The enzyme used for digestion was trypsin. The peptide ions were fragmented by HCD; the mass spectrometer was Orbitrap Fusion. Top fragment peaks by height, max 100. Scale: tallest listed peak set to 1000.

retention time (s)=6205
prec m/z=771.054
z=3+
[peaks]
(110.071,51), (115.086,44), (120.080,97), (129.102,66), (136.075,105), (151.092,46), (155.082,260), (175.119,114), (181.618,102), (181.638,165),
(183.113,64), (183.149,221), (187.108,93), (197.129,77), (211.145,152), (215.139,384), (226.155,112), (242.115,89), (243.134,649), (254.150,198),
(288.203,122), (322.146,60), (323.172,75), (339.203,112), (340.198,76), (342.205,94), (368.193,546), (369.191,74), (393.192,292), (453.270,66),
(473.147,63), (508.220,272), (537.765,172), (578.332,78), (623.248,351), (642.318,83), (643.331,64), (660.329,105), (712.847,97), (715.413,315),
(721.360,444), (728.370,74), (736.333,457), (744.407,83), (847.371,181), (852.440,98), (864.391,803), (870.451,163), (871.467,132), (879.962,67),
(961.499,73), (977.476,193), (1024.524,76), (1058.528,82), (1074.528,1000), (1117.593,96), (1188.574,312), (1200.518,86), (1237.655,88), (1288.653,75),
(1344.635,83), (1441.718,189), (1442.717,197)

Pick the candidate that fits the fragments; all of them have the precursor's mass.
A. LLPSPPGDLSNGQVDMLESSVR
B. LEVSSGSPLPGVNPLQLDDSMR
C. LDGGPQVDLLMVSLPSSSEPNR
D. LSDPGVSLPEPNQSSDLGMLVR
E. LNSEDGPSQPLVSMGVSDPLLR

B

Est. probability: 99%
Fragment assignments:
internal-PG: 155.082
y(1): 175.119
internal-PL-CO: 183.149
internal-VS: 187.108
internal-PL: 211.145
a(2): 215.139
internal-GSP: 242.115
b(2): 243.134
internal-PGV: 254.150
internal-PLQ: 339.203
b(3): 342.205
internal-PGVN: 368.193
y(3): 393.192
y(4): 508.220
y(9)++: 537.765
internal-PLPGVN: 578.332
y(5): 623.248
b(7)-H2O: 642.318
b(7): 660.329
y(13)-NH3++: 712.847
y(13)++: 721.360
y(6): 736.333
y(7)-NH3: 847.371
b(9)-H2O: 852.440
y(7): 864.391
b(9): 870.451
y(8): 977.476
b(11): 1024.524
y(9): 1074.528
y(10): 1188.574
b(13): 1237.655
y(13): 1441.718
y(13) 13C: 1442.717